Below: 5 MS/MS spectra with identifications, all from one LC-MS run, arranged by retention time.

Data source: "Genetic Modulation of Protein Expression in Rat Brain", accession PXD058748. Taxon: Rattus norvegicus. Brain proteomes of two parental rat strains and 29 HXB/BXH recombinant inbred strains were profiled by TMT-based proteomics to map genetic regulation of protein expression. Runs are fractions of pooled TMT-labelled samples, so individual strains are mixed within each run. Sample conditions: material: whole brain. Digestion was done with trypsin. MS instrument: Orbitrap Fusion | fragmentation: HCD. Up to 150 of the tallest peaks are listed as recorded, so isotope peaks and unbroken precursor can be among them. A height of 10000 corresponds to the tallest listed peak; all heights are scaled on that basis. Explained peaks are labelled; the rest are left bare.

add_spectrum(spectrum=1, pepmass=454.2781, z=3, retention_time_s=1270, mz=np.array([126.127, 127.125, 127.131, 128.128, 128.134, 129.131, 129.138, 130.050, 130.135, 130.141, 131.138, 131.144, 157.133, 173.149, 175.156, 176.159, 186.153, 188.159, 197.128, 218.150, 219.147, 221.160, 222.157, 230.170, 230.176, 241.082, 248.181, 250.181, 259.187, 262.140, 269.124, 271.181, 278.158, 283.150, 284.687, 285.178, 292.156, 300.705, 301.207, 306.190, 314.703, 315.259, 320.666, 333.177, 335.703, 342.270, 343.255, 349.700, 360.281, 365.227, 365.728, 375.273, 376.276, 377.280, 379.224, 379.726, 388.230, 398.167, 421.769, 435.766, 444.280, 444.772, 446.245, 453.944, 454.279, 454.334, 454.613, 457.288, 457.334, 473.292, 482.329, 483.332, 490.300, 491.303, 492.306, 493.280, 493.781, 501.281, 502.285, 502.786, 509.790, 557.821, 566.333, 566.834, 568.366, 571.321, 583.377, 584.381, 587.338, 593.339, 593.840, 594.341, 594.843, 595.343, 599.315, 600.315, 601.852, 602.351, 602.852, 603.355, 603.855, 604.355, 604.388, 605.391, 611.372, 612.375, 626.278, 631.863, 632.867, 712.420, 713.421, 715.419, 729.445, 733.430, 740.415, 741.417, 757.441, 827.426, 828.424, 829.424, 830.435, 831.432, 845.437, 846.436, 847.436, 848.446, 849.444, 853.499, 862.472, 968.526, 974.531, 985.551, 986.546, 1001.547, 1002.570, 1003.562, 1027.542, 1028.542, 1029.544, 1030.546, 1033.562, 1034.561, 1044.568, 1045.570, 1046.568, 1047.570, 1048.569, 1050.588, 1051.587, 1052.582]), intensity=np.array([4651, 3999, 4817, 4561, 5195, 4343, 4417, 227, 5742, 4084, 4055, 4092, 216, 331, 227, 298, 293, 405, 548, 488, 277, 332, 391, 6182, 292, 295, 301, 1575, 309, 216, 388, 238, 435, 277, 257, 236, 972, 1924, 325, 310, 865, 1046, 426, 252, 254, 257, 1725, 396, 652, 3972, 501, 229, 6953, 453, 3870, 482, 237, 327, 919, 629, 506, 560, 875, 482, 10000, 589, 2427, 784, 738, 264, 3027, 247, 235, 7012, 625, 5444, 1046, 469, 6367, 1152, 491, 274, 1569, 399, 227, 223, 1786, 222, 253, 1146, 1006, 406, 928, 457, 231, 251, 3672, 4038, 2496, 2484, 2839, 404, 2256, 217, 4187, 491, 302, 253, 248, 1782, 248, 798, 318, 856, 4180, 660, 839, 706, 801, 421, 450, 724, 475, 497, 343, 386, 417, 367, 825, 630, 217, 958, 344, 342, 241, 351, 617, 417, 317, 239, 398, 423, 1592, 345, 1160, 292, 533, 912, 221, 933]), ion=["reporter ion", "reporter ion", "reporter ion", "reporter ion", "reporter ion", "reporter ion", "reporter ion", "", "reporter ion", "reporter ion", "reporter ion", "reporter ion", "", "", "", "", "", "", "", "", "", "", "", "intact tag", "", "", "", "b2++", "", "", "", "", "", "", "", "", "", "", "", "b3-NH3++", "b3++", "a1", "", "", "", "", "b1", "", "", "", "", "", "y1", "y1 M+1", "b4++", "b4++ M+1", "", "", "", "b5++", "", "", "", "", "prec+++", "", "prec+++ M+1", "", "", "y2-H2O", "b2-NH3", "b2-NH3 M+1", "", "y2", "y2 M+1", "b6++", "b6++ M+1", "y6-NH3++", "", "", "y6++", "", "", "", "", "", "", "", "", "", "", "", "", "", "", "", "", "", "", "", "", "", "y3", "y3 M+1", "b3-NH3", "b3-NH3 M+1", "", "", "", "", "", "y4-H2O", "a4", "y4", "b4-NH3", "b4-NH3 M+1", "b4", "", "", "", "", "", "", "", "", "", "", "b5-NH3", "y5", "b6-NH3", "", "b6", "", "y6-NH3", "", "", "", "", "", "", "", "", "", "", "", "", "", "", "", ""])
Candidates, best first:
  [TMT6plex]-IREEIDK[TMT6plex] (0.99)
Error: -0.2 ppm | Residues whose order the peaks leave open: none

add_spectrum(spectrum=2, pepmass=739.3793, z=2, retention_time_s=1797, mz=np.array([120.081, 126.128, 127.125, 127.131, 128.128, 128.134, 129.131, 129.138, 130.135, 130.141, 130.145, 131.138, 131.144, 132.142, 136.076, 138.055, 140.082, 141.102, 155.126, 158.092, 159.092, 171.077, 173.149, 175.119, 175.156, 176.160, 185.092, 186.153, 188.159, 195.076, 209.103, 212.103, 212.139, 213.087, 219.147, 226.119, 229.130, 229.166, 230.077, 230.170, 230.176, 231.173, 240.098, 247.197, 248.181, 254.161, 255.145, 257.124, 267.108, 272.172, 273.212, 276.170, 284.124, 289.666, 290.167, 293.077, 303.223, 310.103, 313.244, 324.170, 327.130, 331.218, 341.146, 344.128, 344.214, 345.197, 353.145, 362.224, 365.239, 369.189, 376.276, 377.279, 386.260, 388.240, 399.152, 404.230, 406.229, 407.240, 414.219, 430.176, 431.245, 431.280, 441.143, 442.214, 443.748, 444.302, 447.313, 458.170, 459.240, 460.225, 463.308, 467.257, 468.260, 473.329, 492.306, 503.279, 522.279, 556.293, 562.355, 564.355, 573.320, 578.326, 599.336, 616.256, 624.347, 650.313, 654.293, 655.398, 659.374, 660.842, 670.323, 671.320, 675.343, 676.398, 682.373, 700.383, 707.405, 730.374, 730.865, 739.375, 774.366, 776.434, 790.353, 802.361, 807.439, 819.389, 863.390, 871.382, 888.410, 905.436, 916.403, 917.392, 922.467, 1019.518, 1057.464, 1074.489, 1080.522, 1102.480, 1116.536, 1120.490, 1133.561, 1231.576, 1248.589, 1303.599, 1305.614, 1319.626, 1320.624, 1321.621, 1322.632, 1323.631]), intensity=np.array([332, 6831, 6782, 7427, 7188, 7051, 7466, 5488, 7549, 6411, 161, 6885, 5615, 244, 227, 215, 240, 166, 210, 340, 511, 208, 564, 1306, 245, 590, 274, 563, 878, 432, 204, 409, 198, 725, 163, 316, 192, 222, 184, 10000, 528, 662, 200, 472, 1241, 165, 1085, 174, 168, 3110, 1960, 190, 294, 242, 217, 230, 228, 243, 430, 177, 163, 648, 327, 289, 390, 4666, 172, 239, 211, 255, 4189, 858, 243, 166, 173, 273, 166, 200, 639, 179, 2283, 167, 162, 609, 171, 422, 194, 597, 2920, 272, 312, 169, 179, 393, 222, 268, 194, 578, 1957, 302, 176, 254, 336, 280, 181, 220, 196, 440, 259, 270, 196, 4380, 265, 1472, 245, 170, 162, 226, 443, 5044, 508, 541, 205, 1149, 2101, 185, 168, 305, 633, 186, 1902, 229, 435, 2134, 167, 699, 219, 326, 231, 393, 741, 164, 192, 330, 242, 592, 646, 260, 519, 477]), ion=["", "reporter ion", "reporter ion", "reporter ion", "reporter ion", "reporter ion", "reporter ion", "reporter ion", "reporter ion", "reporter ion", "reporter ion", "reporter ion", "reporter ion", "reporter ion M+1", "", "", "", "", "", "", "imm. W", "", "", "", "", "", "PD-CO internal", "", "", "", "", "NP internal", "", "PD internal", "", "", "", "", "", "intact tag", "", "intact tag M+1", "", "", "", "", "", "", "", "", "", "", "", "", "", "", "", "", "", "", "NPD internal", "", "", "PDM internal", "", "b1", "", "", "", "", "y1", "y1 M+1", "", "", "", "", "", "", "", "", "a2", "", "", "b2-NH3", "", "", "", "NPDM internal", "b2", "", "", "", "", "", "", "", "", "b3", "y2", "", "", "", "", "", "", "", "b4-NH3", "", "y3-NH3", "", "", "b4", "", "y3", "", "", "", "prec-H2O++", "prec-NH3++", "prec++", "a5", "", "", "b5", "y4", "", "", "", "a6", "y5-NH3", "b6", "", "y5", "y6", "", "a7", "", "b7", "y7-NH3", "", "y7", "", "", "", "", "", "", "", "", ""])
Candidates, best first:
  [TMT6plex]-DNPDMNWK[TMT6plex] (0.99)
Error: +0.2 ppm | Residues whose order the peaks leave open: none

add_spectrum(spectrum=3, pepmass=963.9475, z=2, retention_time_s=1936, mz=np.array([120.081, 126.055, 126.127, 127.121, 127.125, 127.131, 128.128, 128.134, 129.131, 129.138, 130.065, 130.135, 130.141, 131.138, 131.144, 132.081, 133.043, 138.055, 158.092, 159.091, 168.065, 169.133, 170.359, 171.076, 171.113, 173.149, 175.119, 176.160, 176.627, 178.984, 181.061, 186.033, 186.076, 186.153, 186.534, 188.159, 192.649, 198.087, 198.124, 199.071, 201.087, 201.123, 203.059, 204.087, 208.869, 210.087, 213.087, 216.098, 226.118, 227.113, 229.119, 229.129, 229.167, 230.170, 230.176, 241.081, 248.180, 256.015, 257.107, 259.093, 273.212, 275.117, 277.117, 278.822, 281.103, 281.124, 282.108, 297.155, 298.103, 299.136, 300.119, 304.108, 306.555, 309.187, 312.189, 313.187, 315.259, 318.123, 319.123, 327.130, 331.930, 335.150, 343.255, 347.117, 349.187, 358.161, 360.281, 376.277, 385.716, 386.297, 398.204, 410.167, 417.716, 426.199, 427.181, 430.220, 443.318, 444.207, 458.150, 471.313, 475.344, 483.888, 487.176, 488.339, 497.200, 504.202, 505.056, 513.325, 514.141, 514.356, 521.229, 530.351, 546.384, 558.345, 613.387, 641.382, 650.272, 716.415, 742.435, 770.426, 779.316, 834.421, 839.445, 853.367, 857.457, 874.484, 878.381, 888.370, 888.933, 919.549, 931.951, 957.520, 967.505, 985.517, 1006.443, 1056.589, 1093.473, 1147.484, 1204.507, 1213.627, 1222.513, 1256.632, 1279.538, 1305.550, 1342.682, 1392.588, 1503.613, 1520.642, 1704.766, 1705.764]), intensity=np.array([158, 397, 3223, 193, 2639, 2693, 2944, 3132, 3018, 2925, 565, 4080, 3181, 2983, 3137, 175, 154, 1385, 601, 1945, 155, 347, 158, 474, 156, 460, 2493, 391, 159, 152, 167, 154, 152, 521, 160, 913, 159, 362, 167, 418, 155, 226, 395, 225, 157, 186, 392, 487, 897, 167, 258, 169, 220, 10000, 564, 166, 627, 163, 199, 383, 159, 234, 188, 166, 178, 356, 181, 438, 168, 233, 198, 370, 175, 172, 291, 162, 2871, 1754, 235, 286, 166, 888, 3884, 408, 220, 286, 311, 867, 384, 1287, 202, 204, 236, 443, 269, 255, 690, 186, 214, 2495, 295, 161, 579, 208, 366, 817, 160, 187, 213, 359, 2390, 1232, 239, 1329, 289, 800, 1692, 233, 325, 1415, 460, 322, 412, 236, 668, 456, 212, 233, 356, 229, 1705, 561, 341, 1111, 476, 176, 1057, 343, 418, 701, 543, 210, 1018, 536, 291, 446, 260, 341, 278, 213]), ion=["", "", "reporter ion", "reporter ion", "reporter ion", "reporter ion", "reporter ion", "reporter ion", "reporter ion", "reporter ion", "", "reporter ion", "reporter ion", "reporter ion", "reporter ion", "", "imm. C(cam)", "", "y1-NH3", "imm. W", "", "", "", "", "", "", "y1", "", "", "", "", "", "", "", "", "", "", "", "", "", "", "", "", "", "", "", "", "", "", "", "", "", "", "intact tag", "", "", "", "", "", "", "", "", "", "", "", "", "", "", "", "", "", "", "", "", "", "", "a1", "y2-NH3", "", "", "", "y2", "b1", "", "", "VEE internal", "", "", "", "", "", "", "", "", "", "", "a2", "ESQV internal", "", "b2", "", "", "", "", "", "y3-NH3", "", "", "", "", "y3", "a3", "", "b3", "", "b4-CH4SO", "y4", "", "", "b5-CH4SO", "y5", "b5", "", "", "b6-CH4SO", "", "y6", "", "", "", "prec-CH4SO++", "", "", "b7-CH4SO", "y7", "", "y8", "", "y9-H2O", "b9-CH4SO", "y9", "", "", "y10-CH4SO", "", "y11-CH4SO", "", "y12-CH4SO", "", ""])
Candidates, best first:
  [TMT6plex]-LQSM[Oxidation]ESQVEEWC[Carbamidomethyl]R (0.99)
Error: -0.5 ppm | Residues whose order the peaks leave open: none

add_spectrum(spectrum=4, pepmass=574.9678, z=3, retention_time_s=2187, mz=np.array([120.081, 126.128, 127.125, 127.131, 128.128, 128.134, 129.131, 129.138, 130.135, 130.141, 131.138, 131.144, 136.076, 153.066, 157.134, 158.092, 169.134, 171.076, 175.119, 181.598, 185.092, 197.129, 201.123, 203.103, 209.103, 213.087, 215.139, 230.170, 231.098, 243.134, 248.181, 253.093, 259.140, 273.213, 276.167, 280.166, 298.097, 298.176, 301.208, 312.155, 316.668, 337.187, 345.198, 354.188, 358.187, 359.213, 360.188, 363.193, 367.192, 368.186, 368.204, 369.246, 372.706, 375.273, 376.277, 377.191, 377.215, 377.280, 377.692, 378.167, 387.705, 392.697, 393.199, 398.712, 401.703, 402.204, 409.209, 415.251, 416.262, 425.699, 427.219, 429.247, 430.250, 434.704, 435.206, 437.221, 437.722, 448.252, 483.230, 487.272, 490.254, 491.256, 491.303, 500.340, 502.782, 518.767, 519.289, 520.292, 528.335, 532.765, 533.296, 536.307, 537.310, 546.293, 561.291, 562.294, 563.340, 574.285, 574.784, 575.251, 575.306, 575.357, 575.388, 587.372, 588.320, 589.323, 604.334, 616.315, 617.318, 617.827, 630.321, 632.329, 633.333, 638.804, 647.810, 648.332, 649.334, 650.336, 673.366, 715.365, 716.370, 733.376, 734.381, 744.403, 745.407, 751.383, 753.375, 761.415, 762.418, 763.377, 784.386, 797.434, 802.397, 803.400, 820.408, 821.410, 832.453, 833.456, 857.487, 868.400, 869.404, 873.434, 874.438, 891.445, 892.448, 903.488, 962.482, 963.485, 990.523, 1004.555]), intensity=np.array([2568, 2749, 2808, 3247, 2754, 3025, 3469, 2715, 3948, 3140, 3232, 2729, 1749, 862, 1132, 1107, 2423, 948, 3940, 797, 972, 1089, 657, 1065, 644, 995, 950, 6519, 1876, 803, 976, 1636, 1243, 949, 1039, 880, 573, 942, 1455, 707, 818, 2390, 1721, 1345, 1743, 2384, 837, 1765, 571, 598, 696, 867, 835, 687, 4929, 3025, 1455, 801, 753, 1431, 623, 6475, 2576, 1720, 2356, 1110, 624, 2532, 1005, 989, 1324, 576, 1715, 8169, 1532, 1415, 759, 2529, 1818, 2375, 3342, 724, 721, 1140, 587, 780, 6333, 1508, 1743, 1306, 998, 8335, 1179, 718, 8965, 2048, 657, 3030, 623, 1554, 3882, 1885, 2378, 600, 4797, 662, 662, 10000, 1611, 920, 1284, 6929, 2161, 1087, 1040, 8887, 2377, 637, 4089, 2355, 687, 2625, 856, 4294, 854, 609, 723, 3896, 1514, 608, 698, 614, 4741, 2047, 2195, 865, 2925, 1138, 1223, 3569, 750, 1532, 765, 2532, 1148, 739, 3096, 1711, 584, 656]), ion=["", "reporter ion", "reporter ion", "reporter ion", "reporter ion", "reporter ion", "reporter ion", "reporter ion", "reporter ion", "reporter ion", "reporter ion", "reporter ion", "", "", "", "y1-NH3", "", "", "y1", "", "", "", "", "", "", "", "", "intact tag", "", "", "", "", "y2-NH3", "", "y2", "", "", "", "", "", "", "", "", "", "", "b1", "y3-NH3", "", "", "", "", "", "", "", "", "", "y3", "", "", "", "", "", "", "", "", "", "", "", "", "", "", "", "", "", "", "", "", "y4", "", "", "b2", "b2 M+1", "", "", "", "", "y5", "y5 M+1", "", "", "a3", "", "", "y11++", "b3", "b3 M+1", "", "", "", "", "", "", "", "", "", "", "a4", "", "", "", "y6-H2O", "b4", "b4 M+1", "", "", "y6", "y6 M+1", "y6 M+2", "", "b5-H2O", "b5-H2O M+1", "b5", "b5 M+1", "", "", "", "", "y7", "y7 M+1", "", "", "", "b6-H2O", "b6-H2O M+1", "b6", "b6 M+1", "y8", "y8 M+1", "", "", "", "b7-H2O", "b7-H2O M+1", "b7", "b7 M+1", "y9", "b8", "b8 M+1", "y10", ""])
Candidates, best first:
  [TMT6plex]-EMAATSAAIEAATTR (0.99)
Error: -0.3 ppm | Residues whose order the peaks leave open: none

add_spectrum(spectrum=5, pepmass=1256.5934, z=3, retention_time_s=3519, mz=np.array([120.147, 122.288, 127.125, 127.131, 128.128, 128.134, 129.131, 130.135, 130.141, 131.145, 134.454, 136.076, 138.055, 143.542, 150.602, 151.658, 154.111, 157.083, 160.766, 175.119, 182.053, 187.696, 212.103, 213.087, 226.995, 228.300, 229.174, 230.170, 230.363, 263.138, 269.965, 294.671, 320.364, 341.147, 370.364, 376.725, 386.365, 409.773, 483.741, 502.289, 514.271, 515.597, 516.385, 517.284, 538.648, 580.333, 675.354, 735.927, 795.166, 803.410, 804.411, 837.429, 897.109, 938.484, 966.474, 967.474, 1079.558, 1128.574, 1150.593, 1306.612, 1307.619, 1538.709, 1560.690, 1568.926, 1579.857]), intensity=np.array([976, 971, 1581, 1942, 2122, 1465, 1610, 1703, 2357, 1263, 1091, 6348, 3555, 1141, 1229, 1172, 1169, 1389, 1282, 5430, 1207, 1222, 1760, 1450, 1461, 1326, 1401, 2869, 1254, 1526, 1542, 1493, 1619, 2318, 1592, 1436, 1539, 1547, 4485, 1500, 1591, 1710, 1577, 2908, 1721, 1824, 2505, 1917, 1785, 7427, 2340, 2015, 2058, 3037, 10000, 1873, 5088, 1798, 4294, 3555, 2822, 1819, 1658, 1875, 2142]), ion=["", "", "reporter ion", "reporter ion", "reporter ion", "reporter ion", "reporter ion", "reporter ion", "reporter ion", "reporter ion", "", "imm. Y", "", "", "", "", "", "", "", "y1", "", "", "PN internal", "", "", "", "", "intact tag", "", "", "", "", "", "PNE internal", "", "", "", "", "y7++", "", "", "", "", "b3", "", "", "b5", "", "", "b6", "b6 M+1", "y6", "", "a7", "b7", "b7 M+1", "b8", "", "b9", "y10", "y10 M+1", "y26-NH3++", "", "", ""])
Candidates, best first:
  [TMT6plex]-GTETGQYLAM[Oxidation]DTEGLLYGSQTPNEEC[Carbamidomethyl]LFLER (0.90)
Error: +1.0 ppm | Residues whose order the peaks leave open: G1-E3, T4-G5, M10-T21, P22-E24, C26-E30